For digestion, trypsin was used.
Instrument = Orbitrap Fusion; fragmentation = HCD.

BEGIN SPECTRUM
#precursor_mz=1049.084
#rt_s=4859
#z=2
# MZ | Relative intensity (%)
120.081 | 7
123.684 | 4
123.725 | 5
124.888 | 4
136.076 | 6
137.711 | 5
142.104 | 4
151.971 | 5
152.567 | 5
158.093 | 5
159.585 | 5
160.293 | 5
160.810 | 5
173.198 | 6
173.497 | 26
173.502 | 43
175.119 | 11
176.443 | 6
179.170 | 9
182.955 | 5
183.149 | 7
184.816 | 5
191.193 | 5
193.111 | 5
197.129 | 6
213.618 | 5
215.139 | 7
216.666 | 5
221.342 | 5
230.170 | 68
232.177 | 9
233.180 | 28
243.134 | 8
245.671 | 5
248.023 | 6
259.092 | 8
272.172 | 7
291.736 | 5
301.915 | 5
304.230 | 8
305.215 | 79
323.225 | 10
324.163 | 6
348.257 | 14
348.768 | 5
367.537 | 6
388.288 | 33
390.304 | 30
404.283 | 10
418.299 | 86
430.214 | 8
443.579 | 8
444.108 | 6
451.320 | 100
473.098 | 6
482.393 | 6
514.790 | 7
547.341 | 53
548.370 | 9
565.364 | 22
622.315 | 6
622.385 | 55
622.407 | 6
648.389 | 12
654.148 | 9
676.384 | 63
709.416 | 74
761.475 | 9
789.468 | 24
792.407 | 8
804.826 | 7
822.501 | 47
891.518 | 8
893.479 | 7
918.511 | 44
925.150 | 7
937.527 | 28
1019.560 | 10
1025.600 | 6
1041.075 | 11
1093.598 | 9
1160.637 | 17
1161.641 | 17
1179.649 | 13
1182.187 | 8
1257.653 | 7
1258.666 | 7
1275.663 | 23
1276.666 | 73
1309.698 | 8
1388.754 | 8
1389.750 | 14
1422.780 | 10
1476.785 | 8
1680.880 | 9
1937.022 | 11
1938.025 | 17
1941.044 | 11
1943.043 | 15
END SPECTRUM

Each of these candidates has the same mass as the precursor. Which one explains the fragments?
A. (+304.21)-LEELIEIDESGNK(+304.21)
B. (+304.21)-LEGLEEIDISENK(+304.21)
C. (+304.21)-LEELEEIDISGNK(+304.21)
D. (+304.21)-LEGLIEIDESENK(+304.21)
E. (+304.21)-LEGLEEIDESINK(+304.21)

Result: C, (+304.21)-LEELEEIDISGNK(+304.21). Looking at matched b and y ions, we get 9 for A, 4 for B, 15 for C, 4 for D and 4 for E.

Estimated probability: 99%
Fragment annotation: y1 451.320, y2 565.364, y3 622.385, y4 709.416, y5 822.501, y6 937.527, y8 1179.649, b1 418.299, b2 547.341, b3 676.384, b4 789.468, b5 918.511, b7 1160.637, b8 1275.663, b9 1388.754, y8-H2O 1161.641, b8-H2O 1257.653, a1 390.304, a3 648.389, a4 761.475, int. EL-CO 215.139, int. EL 243.134, int. EE 259.092, cleaved tag 305.215, b8-H2O isotope 1258.666